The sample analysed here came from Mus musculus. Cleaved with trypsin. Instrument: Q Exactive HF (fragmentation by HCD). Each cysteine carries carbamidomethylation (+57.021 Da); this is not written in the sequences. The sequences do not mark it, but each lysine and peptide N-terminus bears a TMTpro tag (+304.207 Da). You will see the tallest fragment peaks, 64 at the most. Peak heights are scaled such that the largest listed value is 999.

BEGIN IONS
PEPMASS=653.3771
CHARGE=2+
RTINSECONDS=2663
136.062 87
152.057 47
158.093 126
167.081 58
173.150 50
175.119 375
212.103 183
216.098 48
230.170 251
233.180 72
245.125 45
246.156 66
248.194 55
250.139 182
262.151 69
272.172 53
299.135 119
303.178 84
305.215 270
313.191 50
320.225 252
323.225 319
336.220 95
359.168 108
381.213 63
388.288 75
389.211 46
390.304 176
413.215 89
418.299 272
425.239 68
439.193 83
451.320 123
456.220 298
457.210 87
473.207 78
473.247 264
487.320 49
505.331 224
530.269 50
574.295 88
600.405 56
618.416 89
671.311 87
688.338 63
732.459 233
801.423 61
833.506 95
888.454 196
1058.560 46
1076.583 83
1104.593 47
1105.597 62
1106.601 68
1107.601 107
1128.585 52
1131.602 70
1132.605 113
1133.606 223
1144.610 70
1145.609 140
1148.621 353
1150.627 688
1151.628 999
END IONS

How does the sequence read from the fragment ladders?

The precursor ion (m/z 653.3771, charge 2+) has a neutral mass of 1304.740 Da.

The y ions, taken from the C-terminus, build up from water plus a proton (19.018):
y1 175.119: +156.101 = R
y2 262.151: +87.032 = S
y4 473.247: +211.096 = a gap, perhaps N + P
y5 574.295: +101.048 = T
y6 688.338: +114.043 = N
y7 801.423: +113.085 = L/I
y8 888.454: +87.031 = S
From the end of the y ladder to the whole peptide (MH+): 417.29 = L/I with the terminal +304.21

From the N-terminus, the b series, with one proton (1.007) as its origin:
b1 418.299: +417.292 = L/I with the terminal +304.21
b2 505.331: +87.032 = S
b3 618.416: +113.085 = L/I
b4 732.459: +114.043 = N
b5 833.506: +101.047 = T

Reading, N- to C-terminus: LSLNT[211.096]SR (unresolved stretches are given as masses). I and L are not distinguished.

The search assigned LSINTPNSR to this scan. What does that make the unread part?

PN accounts for the 211.096 gap (calc. 211.096).
Total: 1304.737 Da calculated, 1304.740 Da from the precursor.

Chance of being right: 0.99
Marked peaks: y(1) 175.119, y(4)-17 456.220, b(1) 418.299, tag ion 305.215, y(4) 473.247, b(4) 732.459, b(2) 505.331, y(8) 888.454, a(1) 390.304, y(1)-17 158.093, internal PNS 299.135, y(3)-17 359.168, b(5) 833.506, b(3) 618.416, y(5) 574.295, y(6)-17 671.311, y(2) 262.151, y(6) 688.338, y(7) 801.423, b(3)-18 600.405, b(2)-18 487.320, y(2)-17 245.125